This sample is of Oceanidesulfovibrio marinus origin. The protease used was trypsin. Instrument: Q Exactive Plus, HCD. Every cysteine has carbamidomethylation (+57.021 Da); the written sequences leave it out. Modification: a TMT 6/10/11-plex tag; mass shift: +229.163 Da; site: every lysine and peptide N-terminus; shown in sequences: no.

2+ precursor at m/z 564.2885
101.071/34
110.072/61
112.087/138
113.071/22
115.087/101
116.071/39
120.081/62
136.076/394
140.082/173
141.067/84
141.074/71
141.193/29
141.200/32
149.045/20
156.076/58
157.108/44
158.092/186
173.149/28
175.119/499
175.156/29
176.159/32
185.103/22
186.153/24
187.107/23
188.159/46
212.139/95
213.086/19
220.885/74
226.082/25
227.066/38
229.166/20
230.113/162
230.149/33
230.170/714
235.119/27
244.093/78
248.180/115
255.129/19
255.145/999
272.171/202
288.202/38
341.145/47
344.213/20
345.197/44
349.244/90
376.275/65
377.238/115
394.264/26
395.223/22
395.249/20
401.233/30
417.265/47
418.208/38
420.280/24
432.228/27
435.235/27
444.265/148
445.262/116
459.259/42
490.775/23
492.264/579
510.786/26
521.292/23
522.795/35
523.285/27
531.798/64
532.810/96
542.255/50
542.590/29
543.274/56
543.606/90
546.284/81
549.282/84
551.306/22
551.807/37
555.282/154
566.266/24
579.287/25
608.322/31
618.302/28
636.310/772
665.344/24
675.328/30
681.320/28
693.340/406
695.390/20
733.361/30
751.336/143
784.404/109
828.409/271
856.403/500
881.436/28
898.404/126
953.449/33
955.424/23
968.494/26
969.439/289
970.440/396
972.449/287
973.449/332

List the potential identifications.
FDGSGYPR, 98%

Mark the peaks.
175.119 [y1 +R]; 272.171 [y2 +P]; 435.235 [y3 +Y]; 579.287 [y5 +SG]; 751.336 [y7 +DG]; 377.238 [b1 +F]; 492.264 [b2 +D]; 549.282 [b3 +G]; 693.340 [b5 +SG]; 856.403 [b6 +Y]; 953.449 [b7 +P]; 157.108 [y1-18]; 158.092 [y1-17]; 255.145 [y2-17]; 418.208 [y3-17]; 618.302 [b4-18]; 675.328 [b5-18]; 349.244 [a1]; 521.292 [a3]; 665.344 [a5]; 828.409 [a6]; 555.282 [precursor-18(2+)]; 112.087 [R-17 immonium]; 120.081 [F immonium]; 136.076 [Y immonium]; 230.170 [intact tag]